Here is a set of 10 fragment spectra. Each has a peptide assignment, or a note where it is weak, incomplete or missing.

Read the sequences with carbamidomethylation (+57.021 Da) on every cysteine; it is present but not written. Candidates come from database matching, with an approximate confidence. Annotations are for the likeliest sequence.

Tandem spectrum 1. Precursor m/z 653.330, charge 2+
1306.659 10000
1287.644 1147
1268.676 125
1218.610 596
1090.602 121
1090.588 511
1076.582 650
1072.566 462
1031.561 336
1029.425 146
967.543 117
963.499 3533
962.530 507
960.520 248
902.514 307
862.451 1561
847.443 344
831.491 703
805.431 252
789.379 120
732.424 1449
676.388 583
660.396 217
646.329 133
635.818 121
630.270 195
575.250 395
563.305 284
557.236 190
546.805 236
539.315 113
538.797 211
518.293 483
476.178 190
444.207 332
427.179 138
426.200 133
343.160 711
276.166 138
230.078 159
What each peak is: 563.305 (y4), 676.388 (y5 +L), 805.431 (y6 +E), 862.451 (y7 +G), 963.499 (y8 +T), 1076.582 (y9 +I), 538.797 (y9^2), 230.078 (b2 +ND), 343.160 (b3 +I), 444.207 (b4 +T), 630.270 (b6 +GE), 426.200 (b4-H2O), 427.179 (b4-NH3)
Leading candidate: NDITGELK(+86.04)DSK [fair, 80%]; alternatively NDITGELKDSK(+86.04) [speculative, 10%]
Too few site-determining ions to place the modification firmly.

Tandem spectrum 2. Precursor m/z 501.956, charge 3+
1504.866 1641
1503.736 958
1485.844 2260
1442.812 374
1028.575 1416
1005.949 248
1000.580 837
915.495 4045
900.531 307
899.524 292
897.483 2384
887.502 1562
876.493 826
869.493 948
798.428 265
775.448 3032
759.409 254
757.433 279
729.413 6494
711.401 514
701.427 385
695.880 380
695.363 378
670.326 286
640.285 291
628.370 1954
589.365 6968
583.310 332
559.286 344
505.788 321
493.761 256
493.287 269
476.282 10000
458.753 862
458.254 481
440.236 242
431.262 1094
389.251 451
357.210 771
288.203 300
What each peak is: 288.203 (y2 +IR), 389.251 (y3 +T), 476.282 (y4 +S), 589.365 (y5 +L), 775.448 (y6 +W), 876.493 (y7 +T), 357.210 (b3 +KVE), 628.370 (b5 +GK(+86.04)), 729.413 (b6 +T), 915.495 (b7 +W), 458.254 (b7^2), 1028.575 (b8 +L), 757.433 (y6-H2O), 711.401 (b6-H2O), 897.483 (b7-H2O), 505.788 (b8-H2O^2), 887.502 (a7), 1000.580 (a8), 559.286 (GK(+86.04)TW internal)
Leading candidate: KVEGK(+86.04)TWLSTIR [good, 90%]

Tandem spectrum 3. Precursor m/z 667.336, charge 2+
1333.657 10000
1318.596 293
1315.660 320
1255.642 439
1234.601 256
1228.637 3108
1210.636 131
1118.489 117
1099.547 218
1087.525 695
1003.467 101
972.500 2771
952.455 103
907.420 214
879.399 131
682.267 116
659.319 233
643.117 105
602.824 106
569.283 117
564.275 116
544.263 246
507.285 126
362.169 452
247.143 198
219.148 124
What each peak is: 972.500 (y8), 1087.525 (y9 +D), 544.263 (y9^2), 1234.601 (y10 +F), 247.143 (b2 +VF), 362.169 (b3 +D), 1003.467 (b8), 219.148 (a2), 1333.657 (parent)
Leading candidate: VFDPQSDK(+86.04)PSK [tentative, 40%]

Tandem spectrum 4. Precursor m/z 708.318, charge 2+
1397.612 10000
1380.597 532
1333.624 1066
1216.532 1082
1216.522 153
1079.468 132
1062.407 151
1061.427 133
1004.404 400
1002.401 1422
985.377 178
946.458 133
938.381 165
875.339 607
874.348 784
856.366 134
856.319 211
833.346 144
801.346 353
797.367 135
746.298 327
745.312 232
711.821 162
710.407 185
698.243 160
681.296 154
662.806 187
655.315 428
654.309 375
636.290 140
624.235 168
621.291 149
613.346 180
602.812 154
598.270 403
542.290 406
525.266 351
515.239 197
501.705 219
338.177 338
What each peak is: 338.177 (y2 +YR), 598.270 (y4 +ME), 745.312 (y5 +M(+15.99)), 874.348 (y6 +E), 1002.401 (y7 +Q), 501.705 (y7^2), 1216.532 (y8 +K(+86.04)), 542.290 (b4), 856.319 (y6-H2O), 985.377 (y7-NH3), 525.266 (b4-NH3), 654.309 (b5-NH3), 801.346 (b6-NH3), 1061.427 (b8-NH3)
Leading candidate: QAK(+86.04)QEM(+15.99)MEYR [good, 90%]

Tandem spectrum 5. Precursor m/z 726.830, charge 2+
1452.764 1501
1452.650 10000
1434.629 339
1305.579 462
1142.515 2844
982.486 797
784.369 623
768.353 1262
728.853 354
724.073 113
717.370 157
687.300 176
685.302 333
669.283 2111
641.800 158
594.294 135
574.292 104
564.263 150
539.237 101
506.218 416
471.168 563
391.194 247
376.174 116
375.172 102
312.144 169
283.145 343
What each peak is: 391.194 (y3 +TDR), 506.218 (y4 +D), 669.283 (y5 +Y), 768.353 (y6 +V), 982.486 (y7 +K(+86.04)), 1142.515 (y8 +C), 1305.579 (y9 +Y), 471.168 (b3 +FYC), 685.302 (b4 +K(+86.04)), 784.369 (b5 +V), 283.145 (a2), 1452.650 (parent), 375.172 (CK(+86.04) internal)
Leading candidate: FYCK(+86.04)VYDTDR [good, 90%]

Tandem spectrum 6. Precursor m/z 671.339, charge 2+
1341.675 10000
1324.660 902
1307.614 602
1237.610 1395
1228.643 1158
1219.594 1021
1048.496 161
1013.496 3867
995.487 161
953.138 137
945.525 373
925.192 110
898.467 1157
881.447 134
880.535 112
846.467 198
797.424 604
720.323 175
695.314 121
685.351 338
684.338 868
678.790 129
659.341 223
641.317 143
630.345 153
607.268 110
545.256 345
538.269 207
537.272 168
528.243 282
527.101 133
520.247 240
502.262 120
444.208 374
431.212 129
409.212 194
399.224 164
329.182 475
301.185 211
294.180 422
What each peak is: 294.180 (y2 +FK), 409.212 (y3 +D), 537.272 (y4 +Q), 684.338 (y5 +F), 797.424 (y6 +L), 898.467 (y7 +T), 1013.496 (y8 +D), 329.182 (b2 +NK(+86.04)), 444.208 (b3 +D), 545.256 (b4 +T), 1048.496 (b8), 520.247 (y4-NH3), 881.447 (y7-NH3), 995.487 (y8-H2O), 641.317 (b5-NH3), 301.185 (a2), 1341.675 (parent), 431.212 (K(+86.04)DT internal)
Leading candidate: NK(+86.04)DTLFQDFK [good, 90%]

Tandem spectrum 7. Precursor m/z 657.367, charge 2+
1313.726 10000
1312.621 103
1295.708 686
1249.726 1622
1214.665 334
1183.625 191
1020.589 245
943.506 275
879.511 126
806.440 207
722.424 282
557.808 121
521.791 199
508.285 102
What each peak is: 806.440 (y6), 943.506 (y7 +H), 521.791 (y8^2 +V), 1214.665 (y10 +TA), 508.285 (b5), 722.424 (b6 +K(+86.04)), 1020.589 (b9 +ANI), 879.511 (y7-CH4SO), 1313.726 (parent)
Leading candidate: VTAVHK(+86.04)ANIM(+15.99)K [tentative, 40%]

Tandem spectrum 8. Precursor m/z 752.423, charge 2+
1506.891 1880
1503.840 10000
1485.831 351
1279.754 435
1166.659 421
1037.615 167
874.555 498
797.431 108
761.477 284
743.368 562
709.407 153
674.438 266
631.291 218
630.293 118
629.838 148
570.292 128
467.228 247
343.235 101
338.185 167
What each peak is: 674.438 (y5), 761.477 (y6 +S), 874.555 (y7 +L), 1037.615 (y8 +Y), 1166.659 (y9 +E), 1279.754 (y10 +L), 338.185 (b3 +SHL), 467.228 (b4 +E), 630.293 (b5 +Y), 743.368 (b6 +L), 629.838 (b10^2), 1503.840 (parent)
Leading candidate: SHLEYLSTLK(+86.04)VK [good, 85%]

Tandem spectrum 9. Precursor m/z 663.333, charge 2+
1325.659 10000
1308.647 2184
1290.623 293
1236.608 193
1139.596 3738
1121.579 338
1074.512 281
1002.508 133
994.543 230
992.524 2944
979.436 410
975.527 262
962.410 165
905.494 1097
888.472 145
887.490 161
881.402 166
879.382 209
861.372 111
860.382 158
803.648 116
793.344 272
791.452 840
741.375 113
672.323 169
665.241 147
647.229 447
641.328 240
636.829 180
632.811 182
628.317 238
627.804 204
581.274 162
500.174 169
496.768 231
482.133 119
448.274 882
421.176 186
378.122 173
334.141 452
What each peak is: 448.274 (y4), 791.452 (y6 +EK(+86.04)), 905.494 (y7 +N), 992.524 (y8 +S), 496.768 (y8^2), 1139.596 (y9 +F), 627.804 (y10^2 +D), 334.141 (b3 +ADF), 421.176 (b4 +S), 979.436 (b8), 887.490 (y7-H2O), 888.472 (y7-NH3), 1121.579 (y9-H2O), 1236.608 (y10-H2O), 647.229 (b6-NH3), 860.382 (b7-H2O), 861.372 (b7-NH3), 962.410 (b8-NH3), 1074.512 (b9-H2O), 581.274 (b10-H2O^2), 1325.659 (parent)
Leading candidate: ADFSNEK(+86.04)TISK [good, 90%]

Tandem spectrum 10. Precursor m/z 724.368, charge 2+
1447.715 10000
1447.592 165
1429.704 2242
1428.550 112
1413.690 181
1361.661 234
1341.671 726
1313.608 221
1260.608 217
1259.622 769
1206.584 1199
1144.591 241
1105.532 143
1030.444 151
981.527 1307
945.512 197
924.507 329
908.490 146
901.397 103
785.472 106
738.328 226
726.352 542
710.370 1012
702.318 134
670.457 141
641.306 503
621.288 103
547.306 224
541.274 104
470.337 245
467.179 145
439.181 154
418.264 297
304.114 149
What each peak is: 470.337 (y4), 670.457 (y5 +K(+72.02)), 785.472 (y6 +D), 945.512 (y7 +C), 1105.532 (y8 +C), 1206.584 (y9 +T)
Leading candidate: LQTCCDK(+72.02)PLLK [speculative, 35%]

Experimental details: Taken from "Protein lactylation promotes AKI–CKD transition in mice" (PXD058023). The biological material was derived from Mus musculus. Enzymatic digestion was performed using trypsin. These spectra were measured on timsTOF Pro. Where isotope peaks gave a fragment's charge, it was converted to its singly charged m/z.